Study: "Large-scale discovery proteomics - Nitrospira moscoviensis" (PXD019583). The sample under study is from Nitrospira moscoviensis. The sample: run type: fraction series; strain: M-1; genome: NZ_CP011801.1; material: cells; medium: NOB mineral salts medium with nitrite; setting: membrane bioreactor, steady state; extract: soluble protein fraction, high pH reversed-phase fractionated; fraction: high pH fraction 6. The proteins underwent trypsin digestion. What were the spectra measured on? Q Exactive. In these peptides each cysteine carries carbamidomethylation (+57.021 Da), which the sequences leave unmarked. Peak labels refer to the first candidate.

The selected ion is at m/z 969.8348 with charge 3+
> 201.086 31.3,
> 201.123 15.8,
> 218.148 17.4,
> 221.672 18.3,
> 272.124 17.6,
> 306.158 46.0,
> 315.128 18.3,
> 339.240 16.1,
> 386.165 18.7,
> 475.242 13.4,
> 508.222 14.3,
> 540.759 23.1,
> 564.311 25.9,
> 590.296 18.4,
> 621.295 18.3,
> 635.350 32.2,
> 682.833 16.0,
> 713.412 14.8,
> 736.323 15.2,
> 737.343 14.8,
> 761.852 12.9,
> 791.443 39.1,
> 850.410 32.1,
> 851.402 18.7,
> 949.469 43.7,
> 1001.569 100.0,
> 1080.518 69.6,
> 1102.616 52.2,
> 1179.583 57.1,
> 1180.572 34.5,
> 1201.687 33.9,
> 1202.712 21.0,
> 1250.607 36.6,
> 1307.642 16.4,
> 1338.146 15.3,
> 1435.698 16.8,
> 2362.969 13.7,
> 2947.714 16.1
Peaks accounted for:
218.148 y2+
564.311 y6+
635.350 y7+
791.443 y9+
1001.569 y11+
1102.616 y12+
1201.687 y13+
850.410 b8+
949.469 b9+
475.242 b9++
1080.518 b10+
540.759 b10++
1179.583 b11+
590.296 b11++
1250.607 b12+
1307.642 b13+
682.833 b14++
1435.698 b15+
201.123 y2-NH3+
201.086 AE internal
272.124 AEA internal
315.128 GGAE internal
Proposed peptides:
  LIQHGDADVMVAGGAEAAVTPLGVAGFAAAK, 0.99
Calculated mass: 2906.4960 Da | Precursor mass error: -4.6 ppm | Intensity explained: 70% | Bond coverage: 15 of 30 | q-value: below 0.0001 | Source protein: 3-oxoacyl-[acyl-carrier-protein] synthase 2 (fabF, A0A0K2G906) | Species: Nitrospira moscoviensis | Neutral mass: 2906.483 Da | Order not fixed by the main ion series: L1-D8, E16-A18, P21-L22, G23-V24, G26-A29, A30-K31